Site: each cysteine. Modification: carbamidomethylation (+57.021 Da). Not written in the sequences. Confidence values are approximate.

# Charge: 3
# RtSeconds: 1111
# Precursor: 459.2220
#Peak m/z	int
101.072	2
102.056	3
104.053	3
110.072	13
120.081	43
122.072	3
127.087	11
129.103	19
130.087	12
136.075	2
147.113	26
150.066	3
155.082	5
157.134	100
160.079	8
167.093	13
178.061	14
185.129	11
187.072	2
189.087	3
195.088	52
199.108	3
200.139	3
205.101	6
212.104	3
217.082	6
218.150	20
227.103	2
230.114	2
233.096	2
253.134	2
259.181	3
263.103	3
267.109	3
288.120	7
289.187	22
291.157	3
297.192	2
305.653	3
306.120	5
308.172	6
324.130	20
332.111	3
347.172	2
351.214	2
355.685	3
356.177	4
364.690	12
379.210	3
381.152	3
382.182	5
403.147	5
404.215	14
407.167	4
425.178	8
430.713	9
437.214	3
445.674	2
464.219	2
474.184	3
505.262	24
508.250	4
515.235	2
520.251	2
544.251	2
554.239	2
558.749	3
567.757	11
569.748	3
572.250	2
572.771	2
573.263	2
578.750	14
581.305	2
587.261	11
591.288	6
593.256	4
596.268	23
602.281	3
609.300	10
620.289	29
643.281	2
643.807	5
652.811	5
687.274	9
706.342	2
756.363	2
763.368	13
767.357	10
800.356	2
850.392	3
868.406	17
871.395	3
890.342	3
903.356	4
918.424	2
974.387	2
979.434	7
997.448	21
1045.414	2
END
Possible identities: {"AIGHETFDTDAAK": "confident"}
Modifications: none | Formula: C59H90N16O22 | Error: +1.9 ppm | Matched intensity: 75% | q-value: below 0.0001 | Protein match: Cyclase family protein (GPY51_08490, A0A6L9JJA6) | Residues: 173-185 | Taxon: Photorhabdus laumondii | Precursor neutral mass: 1374.644 Da
Fragment matches: a2 (157.134), int. GH (195.088), imm. F (120.081), y6 (620.289), y1 (147.113), y5 (505.262), y11 2+ (596.268), y3 (289.187), y9 (997.448), int. GHE (324.130), y2 (218.150), y1-H2O (129.103), y8 (868.406), y4 (404.215), int. GH-CO (167.093), imm. H (110.072), y1-NH3 (130.087), y11-H2O 2+ (587.261), y10 2+ (567.757), b2 (185.129), b6 (609.300), y7 (767.357), int. GHET (425.178), y9-H2O (979.434), int. TDA (288.120), b6-H2O (591.288), int. IGH (308.172), int. DT (217.082), y12 2+ (652.811), int. DTDA (403.147), y12-H2O 2+ (643.807), int. GHE-H2O (306.120), b5 (508.250), y10-H2O 2+ (558.749), b4 (379.210), y6-H2O (602.281), imm. E (102.056), int. HE (267.109), int. IGHE (437.214), int. DTD (332.111), b8 (871.395), y2-H2O (200.139), int. DT-CO (189.087), int. FD (263.103), y8-H2O (850.392), a4 (351.214), int. DA (187.072), y5 2+ (253.134), a6 (581.305), b7 (756.363)

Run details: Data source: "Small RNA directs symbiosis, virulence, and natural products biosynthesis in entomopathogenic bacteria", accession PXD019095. This sample is of Photorhabdus laumondii origin. Protease used: trypsin. Which instrument? Q Exactive.